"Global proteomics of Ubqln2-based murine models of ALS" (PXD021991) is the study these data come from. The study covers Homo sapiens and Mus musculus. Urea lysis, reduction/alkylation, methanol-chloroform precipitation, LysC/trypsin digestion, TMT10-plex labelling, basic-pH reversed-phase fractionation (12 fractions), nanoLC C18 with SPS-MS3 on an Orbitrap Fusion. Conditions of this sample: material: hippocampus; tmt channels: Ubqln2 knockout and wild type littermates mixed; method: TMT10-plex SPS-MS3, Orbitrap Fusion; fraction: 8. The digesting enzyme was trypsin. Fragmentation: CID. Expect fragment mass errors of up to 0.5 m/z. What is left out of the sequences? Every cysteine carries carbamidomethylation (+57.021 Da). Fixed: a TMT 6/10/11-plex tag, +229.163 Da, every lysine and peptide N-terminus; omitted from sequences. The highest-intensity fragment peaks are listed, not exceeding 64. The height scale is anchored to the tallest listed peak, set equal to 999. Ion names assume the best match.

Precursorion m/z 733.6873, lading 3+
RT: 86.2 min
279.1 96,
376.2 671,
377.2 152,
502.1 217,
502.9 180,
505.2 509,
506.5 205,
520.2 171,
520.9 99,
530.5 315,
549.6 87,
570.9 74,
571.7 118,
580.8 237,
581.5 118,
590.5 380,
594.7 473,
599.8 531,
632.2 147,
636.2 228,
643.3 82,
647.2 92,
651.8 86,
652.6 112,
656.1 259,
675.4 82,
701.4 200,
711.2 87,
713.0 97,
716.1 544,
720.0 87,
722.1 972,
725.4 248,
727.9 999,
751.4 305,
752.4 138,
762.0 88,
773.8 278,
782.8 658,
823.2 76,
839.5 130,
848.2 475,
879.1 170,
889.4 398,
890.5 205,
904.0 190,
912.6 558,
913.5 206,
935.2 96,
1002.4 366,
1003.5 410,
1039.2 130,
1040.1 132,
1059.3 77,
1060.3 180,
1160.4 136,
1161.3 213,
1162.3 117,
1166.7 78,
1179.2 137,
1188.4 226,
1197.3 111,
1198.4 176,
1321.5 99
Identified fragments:
- 727.9: p-H2O^3
- 376.2: y1
- 782.8: b12^2
- 912.6: b14^2
- 505.2: y2
- 848.2: b13^2
- 889.4: b6
- 1002.4: b7
- 530.5: b8^2
- 751.4: y4
- 656.1: y9^2
- 580.8: b9^2
- 636.2: y3
- 890.5: b6 isotope
- 520.2: y6^2
- 377.2: y1 isotope
- 632.2: b4
- 752.4: y4 isotope
- 1160.4: b9
- 571.7: b9-H2O^2
- 720.0: y10^2
- 651.8: b10-H2O^2
- 1059.3: b8
- 570.9: y7^2
Interpretation: AAMEEQLGTCQDMEK 99%
Precursor mass error: -1.0 ppm | Intensity explained: 47% | Bonds covered: 10 of 14 | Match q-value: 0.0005 | From protein: Adenomatous polyposis coli protein (Apc, Q61315) | Protein's organism: Mus musculus | Residues whose order the peaks leave open: A1-E4, C10-Q11